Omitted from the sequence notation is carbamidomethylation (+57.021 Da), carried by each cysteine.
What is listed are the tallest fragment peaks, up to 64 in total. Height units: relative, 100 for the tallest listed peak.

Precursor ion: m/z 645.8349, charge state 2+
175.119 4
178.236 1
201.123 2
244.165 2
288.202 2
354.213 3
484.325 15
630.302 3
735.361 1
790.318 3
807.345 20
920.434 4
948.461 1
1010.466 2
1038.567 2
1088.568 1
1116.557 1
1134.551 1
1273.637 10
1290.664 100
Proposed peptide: RFEVCDLPVR (0.90)
PTMs: only the fixed ones; Precursor error: +0.2 ppm; Intensity explained: 84%; Bonds covered: 4 of 9; Observed mass: 1289.655 Da
Labelled peaks:
y1	175.12
y4	484.33
y9	1134.55
b6	807.35
b7	920.43
b9	1116.56
y3-NH3	354.21
b6-NH3	790.32
parent	1290.66

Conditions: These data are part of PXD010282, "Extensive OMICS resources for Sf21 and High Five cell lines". Species in the dataset: Spodoptera frugiperda and Trichoplusia ni. Conditions of this sample: strain: High Five; material: cells; extract: tryptic peptides, high pH reversed-phase prefractionated; method: MaxQuant Andromeda peak list, HCD FTMS. Enzyme: trypsin. Fragments with a clear isotope pattern were recalculated as singly charged ions.